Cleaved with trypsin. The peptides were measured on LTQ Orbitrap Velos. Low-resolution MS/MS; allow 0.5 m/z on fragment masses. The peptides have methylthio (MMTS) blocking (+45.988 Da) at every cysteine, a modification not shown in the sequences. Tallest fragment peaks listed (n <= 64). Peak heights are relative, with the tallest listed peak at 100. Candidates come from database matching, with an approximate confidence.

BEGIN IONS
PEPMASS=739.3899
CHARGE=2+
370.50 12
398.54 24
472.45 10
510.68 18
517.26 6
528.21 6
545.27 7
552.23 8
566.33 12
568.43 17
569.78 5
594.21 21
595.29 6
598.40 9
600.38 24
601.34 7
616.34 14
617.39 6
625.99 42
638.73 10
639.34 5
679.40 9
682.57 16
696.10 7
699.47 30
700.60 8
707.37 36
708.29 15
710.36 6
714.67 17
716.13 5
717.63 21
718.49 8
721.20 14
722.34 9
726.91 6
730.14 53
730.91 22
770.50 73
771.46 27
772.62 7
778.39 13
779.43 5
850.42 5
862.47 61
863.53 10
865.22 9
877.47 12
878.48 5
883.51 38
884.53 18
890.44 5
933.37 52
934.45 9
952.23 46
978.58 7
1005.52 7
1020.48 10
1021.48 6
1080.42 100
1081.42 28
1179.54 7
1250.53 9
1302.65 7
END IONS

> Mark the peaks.
a5 at 517.26 | b5-NH3 at 528.21 | b5 at 545.27 | y4 at 552.23 | b6-H2O at 598.40 | b6 at 616.34 | b6 isotope at 617.39 | precursor-H2O++ at 730.14 | y7 at 862.47 | y7 isotope at 863.53 | y8 at 933.37 | y8 isotope at 934.45 | y9 at 1080.42 | y9 isotope at 1081.42 | y10 at 1179.54

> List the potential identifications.
SPNVFAPNVYIEK [high]

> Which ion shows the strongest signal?
Peak m/z 1080.42 -> y9: the last 9 residues (FAPNVYIEK), charge 1+.